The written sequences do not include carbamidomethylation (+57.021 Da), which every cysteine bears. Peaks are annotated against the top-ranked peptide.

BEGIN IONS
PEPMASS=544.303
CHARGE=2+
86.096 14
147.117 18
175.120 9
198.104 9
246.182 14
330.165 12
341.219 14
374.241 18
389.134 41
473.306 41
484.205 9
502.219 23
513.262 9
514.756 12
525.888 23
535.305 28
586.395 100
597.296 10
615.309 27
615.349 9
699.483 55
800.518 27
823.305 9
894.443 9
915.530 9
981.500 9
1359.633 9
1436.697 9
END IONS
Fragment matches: y(2) +VK at 246.182; y(3) +Q at 374.241; y(4) +V at 473.306; y(5) +L at 586.395; y(6) +L at 699.483; y(7) +T at 800.518; b(4) at 389.134; b(5) +L at 502.219; b(6) +L at 615.309; b(5)-H2O at 484.205; b(6)-H2O at 597.296; prec-H2O++ at 535.305; int DTL at 330.165; int LVQ at 341.219; Imm-L/I at 86.096
Peptide: DGDTLLVQVK
Estimated probability: 0.99
Other candidates: none close
Calculated mass: 1086.5921 Da | Share of listed intensity explained: 75% | Cleavages seen: 6 of 9 | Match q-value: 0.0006 | Organism: Escherichia coli | Residues whose order the peaks leave open: D1-D3, V9-K10

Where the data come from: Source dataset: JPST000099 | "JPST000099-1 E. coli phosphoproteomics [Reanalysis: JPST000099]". Origin (species): Escherichia coli. Conditions of this sample: extract: phosphopeptide enrichment. Protease used: trypsin. The experiment used TripleTOF 5600 as its mass spectrometer.